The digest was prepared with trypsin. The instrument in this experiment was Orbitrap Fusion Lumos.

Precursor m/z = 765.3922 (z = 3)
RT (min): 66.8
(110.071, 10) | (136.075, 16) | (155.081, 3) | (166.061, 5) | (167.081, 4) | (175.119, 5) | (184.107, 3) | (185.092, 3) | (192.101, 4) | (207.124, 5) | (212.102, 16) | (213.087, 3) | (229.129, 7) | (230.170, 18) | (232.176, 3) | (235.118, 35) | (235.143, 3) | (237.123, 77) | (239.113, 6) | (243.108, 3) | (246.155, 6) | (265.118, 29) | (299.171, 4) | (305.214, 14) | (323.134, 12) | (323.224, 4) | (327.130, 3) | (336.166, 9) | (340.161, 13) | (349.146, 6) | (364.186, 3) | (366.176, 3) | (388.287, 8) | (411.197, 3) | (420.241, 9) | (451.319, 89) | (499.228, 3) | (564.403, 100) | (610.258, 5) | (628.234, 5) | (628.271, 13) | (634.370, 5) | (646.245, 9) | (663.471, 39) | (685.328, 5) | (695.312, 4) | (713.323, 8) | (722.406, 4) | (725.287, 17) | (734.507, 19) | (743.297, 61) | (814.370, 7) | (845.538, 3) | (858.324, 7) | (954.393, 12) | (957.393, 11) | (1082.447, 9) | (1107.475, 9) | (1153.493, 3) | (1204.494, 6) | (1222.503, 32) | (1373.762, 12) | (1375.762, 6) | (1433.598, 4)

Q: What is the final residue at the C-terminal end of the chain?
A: Lysine, symbol K.

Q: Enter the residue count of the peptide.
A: 17 residues long.

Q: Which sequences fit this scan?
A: TYVDPHTYEDPNQAVLK(tmtpro), very high, 99%

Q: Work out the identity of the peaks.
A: 564.403 y2, 451.319 y1, 237.123 a2, 743.297 int. PHTYED, 663.471 y3, 235.118 int. PH, 265.118 b2, 734.507 y4, 136.075 imm. Y, 212.102 int. PN, 305.214 tag ion, 628.271 int. PHTYE, 340.161 int. PNQ, 110.071 imm. H, 336.166 int. PHT, 713.323 b6, 814.370 b7, 239.113 int. HT, 685.328 a6, 207.124 int. PH-CO, 299.171 int. QAV, 695.312 b6-H2O, 845.538 y5-NH3, 411.197 int. PNQA, 364.186 b3, 213.087 int. DP, 499.228 int. PHTY, 243.108 int. NQ, 184.107 int. PN-CO, 185.092 int. DP-CO, 327.130 int. DPN

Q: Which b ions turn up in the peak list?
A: b2, b3, b6 and b7.

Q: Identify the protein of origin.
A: Ephrin type-A receptor 2 (Epha2, Q03145), residues 588 to 604.

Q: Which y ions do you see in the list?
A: y1, y2, y3 and y4.